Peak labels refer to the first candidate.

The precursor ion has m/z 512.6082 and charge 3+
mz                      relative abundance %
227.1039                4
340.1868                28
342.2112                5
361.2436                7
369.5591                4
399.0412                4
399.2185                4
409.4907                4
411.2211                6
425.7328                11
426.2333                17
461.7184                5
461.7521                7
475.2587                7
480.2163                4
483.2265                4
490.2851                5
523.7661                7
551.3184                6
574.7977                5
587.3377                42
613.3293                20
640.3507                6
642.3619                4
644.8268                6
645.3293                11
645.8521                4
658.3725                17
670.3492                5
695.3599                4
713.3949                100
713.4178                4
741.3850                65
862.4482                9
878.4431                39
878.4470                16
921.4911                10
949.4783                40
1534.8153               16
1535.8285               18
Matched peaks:
713.3949 a7
741.3850 b7
587.3377 y5
949.4783 b9
340.1868 internal PEL
613.3293 b5
658.3725 y6
878.4470 b8
921.4911 a9
523.7661 b10++
361.2436 y3
644.8268 b12++
411.2211 internal APEL
670.3492 b6
490.2851 y4
227.1039 internal PE
645.8521 y12-NH3++
695.3599 b13++
Top hit: IDRLDGAHAPELTK
Match probability: 99%
Chemical formula: C66H110N20O22
Monoisotopic mass: 1534.8104 Da
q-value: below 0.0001
Protein: Glutaredoxin-3 (GLRX3, Q58DA7)
Residues: 96-109

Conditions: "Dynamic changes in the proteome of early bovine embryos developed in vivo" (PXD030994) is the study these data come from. Sample from Bos taurus. Recorded for this sample: strain: Holstein (donor dams); material: pooled embryos; setting: developed in vivo; time: blastocyst. The proteins were cleaved with trypsin. MS used: timsTOF Pro.